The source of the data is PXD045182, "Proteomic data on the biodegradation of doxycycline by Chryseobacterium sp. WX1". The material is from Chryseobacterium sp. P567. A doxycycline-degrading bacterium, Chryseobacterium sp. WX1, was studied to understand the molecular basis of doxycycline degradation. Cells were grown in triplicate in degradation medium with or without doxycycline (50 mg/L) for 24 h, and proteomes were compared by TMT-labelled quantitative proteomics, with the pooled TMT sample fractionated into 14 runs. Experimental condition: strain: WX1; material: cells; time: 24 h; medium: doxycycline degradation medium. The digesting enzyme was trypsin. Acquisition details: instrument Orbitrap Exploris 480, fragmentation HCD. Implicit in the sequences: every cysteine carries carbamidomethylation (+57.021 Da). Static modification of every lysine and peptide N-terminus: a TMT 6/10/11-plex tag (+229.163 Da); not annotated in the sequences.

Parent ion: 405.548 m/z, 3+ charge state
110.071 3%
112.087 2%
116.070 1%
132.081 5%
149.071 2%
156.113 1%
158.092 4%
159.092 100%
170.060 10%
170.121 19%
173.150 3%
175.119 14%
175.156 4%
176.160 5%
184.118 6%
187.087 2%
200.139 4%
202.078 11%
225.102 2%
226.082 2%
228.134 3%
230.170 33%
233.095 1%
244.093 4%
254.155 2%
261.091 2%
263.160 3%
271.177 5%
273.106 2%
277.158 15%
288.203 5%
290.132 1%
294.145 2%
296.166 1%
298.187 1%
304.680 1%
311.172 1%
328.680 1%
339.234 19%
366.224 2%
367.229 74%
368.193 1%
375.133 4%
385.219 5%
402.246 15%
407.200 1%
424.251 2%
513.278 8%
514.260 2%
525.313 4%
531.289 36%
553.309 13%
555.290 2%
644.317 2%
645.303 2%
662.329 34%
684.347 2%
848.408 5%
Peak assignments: 175.119 y1, 288.203 y2, 402.246 y3, 531.289 y4, 662.329 y5, 848.408 y6, 367.229 b1, 184.118 b1²⁺, 553.309 b2, 277.158 b2²⁺, 684.347 b3, 407.200 b4²⁺, 158.092 y1-NH3, 271.177 y2-NH3, 385.219 y3-NH3, 513.278 y4-H2O, 514.260 y4-NH3, 644.317 y5-H2O, 645.303 y5-NH3, 339.234 a1, 525.313 a2, 200.139 NI-CO internal, 226.082 EN-H2O internal, 228.134 NI internal, 233.095 ME-CO internal, 244.093 EN internal, 261.091 ME internal, 375.133 MEN internal, 110.071 H immonium, 112.087 R-NH3 immonium, 159.092 W immonium, 230.170 intact tag
Suggested sequence: HWMENIR
Estimated confidence: 0.99
Elemental formula: C51[13C]4H84N15[15N]O13S
Bond coverage: 6 of 6
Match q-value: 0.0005
Stretches of unproven order: none